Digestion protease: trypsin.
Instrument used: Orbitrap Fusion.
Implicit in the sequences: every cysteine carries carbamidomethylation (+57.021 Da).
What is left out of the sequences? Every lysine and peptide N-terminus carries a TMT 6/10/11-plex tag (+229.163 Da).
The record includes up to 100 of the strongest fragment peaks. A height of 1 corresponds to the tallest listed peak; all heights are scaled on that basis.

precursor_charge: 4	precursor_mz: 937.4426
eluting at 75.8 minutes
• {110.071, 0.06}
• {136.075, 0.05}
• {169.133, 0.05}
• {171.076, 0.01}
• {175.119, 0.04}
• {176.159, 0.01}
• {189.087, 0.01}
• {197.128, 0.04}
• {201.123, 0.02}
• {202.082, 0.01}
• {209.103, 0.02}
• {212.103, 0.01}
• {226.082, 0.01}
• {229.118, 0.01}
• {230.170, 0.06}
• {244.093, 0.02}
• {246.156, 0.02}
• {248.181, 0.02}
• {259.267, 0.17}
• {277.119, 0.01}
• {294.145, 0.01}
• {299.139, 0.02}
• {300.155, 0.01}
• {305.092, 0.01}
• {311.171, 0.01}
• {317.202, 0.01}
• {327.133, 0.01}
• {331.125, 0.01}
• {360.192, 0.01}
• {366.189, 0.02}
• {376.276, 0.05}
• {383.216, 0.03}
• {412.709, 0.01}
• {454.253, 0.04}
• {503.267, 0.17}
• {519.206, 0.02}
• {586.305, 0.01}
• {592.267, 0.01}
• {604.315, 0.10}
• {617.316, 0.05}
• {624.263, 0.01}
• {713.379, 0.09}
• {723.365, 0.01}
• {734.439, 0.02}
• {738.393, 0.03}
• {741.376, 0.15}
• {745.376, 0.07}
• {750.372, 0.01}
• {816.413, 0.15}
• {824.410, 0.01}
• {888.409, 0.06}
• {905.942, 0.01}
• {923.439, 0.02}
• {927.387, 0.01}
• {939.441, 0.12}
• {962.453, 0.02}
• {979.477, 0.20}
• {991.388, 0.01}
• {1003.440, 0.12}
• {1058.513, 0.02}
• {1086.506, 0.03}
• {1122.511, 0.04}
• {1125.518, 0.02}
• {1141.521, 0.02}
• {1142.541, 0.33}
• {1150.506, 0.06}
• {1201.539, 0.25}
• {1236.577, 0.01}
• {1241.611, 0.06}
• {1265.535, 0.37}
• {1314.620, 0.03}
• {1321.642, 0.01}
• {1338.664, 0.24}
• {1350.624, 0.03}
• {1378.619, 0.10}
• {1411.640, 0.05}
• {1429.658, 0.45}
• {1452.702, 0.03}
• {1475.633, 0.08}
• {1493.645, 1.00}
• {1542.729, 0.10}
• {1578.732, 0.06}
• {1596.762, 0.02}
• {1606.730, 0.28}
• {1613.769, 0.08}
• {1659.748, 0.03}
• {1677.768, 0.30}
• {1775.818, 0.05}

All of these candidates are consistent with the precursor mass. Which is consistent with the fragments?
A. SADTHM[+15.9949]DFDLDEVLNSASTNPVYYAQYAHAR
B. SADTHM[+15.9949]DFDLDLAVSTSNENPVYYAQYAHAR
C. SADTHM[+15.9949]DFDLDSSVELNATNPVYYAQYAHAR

B. Per candidate, the matched b and y ions number 22 for A, 24 for B and 22 for C.

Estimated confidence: 90%
Fragment ions: {"110.071": "imm. H", "136.075": "imm. Y", "169.133": "int PV-28", "171.076": "int ST-18", "175.119": "y1", "189.087": "int ST", "197.128": "int PV", "201.123": "int DL-28", "202.082": "int SN", "209.103": "int AH", "212.103": "int NP", "226.082": "int NE-18", "229.118": "int DL", "230.170": "whole tag", "244.093": "int NE", "246.156": "y2", "299.139": "int YY-28", "300.155": "int DLA", "311.171": "int NPV", "317.202": "b1", "327.133": "int YY", "331.125": "int SNE", "360.192": "int PVY", "366.189": "y3-17", "383.216": "y3", "454.253": "y4", "503.267": "b3", "586.305": "b4-18", "604.315": "b4", "617.316": "y5", "624.263": "b9-18(2+)", "713.379": "a5", "723.365": "b5-18", "741.376": "b5", "745.376": "y6", "816.413": "y7", "824.410": "b6-64", "888.409": "b6", "923.439": "b15-18(2+)", "939.441": "b7-64", "962.453": "y8-17", "979.477": "y8", "1003.440": "b7", "1086.506": "b8-64", "1122.511": "a8", "1125.518": "y9-17", "1142.541": "y9", "1150.506": "b8", "1201.539": "b9-64", "1241.611": "y10", "1265.535": "b9", "1314.620": "b10-64", "1321.642": "y11-17", "1338.664": "y11", "1350.624": "a10", "1378.619": "b10", "1452.702": "y12", "1475.633": "b11-18", "1493.645": "b11", "1542.729": "b12-64", "1578.732": "a12", "1606.730": "b12", "1613.769": "b13-64", "1659.748": "b13-18", "1677.768": "b13"}